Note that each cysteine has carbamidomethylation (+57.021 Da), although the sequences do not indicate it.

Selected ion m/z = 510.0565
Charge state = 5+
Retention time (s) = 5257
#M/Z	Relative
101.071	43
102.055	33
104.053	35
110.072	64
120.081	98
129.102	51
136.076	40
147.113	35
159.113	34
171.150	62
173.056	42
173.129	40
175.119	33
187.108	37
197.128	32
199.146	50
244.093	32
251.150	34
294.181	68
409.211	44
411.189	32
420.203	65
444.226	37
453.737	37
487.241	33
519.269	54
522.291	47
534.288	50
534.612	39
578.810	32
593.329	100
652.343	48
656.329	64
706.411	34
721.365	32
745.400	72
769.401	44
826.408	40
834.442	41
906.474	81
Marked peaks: {"175.119": "y1", "420.203": "y4", "519.269": "y5", "656.329": "y6", "769.401": "y7", "906.474": "y8", "453.737": "y8^2", "578.810": "y10^2", "652.343": "y11^2", "745.400": "y13^2", "199.146": "b2", "444.226": "b4", "171.150": "a2", "159.113": "internal-SV-28", "173.056": "internal-DG", "187.108": "internal-SV", "244.093": "internal-GAD", "251.150": "internal-HI", "101.071": "immonium Q", "104.053": "immonium M", "110.072": "immonium H", "120.081": "immonium F"}
Best candidate: VVMNNGADGAQSVFHIHLHVMGGR
Estimated confidence: 0.90
Modifications: none
Molecular formula: C109H172N36O31S2
Calculated monoisotopic mass: 2545.2431 Da
Matched intensity: 58%

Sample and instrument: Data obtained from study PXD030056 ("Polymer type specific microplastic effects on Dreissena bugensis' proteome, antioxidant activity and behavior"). The sample was prepared from Dreissena rostriformis bugensis. Protein digestion was performed with trypsin. Instrument of acquisition: Q Exactive HF-X.